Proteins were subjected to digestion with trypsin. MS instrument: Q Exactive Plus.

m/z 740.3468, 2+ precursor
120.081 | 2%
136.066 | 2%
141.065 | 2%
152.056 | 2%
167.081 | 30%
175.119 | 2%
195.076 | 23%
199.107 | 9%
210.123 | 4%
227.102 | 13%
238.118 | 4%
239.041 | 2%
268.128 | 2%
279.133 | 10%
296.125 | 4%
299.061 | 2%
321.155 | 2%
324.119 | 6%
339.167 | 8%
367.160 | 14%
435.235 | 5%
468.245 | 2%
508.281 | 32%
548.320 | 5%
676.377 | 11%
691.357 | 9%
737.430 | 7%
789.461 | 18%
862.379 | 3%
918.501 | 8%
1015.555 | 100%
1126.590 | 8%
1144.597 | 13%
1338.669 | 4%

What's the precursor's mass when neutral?
Using (m/z − 1.00728) × 2, the mass is 1478.679 Da.

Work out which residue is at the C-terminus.
Y, that is, tyrosine.

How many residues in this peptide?
Number of residues: 12.

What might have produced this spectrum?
{"AS[+79.9663]PEPELQLRPY": 0.99}

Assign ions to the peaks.
b2-H3PO4 at 141.07 | int(PE-CO) at 199.11 | int(PE) at 227.10 | b3-H3PO4 at 238.12 | b2 at 239.04 | y2 at 279.13 | b4-H3PO4 at 367.16 | y3 at 435.24 | int(PELQ) at 468.25 | y8(2+) at 508.28 | y4 at 548.32 | y5 at 676.38 | p-H3PO4(2+) at 691.36 | int(PELQLR) at 737.43 | y6 at 789.46 | y7 at 918.50 | y8 at 1015.56 | y9-H2O at 1126.59 | y9 at 1144.60

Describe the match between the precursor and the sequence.
The error is -1.1 ppm, given a calculated m/z of 740.3476.

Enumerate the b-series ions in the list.
b2.